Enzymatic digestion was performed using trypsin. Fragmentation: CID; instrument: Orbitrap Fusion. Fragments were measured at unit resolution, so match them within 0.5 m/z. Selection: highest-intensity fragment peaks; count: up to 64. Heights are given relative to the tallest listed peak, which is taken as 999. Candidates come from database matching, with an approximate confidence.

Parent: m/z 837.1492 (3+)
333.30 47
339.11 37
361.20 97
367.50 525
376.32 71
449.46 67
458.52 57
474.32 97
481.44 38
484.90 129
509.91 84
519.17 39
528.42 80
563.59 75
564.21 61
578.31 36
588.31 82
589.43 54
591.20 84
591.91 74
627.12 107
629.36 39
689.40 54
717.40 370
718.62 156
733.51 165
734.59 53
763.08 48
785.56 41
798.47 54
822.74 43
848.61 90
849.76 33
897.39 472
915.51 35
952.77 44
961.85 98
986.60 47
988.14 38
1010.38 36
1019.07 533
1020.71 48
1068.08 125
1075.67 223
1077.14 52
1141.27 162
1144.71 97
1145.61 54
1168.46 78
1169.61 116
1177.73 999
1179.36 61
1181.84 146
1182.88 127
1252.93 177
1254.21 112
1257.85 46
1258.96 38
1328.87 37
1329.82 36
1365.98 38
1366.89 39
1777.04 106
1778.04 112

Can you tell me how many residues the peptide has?
The peptide has 17 residues.

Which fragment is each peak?
y1 +K[TMT6plex] at 376.32, y2 +K[TMT6plex] at 733.51, y2^2 at 367.50, y4^2 +LD at 481.44, y5^2 +G at 509.91, y6 +Y at 1181.84, y7 +A at 1252.93, y7^2 at 627.12, y8 +I at 1365.98, y11^2 +ASA at 798.47, y13^2 +PT at 897.39, b1 +[TMT6plex]-M at 361.20, b2 +I at 474.32, b3 +N at 588.31, b6 +EPT at 915.51, b7 +A at 986.60, b9 +SA at 1144.71, b10 +I at 1257.85, b10^2 at 629.36, b11 +A at 1328.87, b15 at 1777.04, b16^2 +K[TMT6plex] at 1068.08, y14-H2O^2 at 952.77, b8-H2O^2 at 528.42, b14-H2O^2 at 822.74, a1 at 333.30, b4 or y16^3 at 717.40, y3 or y12^2 at 848.61, y4 or y14^2 at 961.85, y15^2 or y5 at 1019.07, y2+i at 734.59, b9+i at 1145.61, y6+i at 1182.88, b10+i at 1258.96, b11+i at 1329.82, y8+i at 1366.89, b15+i at 1778.04

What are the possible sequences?
1. [TMT6plex]-MINEPTASAIAYGLDK[TMT6plex]K[TMT6plex] (prob. 99%)

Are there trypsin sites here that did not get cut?
1 altogether: after K16.

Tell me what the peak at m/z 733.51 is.
The m/z 733.51 peak is y2, meaning the last 2 residues (KK), charge 1+.

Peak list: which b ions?
b1, b2, b3, b6, b7, b9, b10, b11, b15 and b16.